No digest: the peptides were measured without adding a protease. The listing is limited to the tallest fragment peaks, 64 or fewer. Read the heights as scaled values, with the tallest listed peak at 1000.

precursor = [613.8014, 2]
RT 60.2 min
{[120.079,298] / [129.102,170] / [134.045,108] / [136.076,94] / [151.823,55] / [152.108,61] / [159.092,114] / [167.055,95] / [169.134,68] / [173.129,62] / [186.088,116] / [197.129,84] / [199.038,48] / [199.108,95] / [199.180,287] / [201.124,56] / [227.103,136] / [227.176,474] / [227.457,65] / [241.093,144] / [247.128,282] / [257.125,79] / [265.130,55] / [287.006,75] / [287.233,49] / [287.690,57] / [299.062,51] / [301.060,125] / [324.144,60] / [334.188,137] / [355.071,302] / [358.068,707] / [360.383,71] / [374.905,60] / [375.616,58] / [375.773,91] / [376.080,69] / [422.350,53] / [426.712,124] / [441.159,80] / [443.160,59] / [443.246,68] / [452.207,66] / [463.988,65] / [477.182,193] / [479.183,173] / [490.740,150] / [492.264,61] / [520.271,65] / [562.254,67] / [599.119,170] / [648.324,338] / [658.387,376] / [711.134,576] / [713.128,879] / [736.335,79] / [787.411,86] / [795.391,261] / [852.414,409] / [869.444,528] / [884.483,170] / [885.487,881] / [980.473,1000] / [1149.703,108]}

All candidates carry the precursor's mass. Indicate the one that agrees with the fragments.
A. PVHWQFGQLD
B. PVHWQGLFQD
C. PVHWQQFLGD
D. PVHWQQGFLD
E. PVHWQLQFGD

PVHWQFGQLD (A). Per candidate, the matched b and y ions number 11 for A, 5 for B, 5 for C, 8 for D and 5 for E.

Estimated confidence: 0.99
Annotation:
120.079  imm(F)
134.045  y_1+
159.092  imm(W)
169.134  a_2+
197.129  b_2+
247.128  y_2+
334.188  b_3+
426.712  b_7++
452.207  int. HWQ
490.740  b_8++
520.271  b_4+
562.254  y_5-NH3+
648.324  b_5+
795.391  b_6+
852.414  b_7+
980.473  b_8+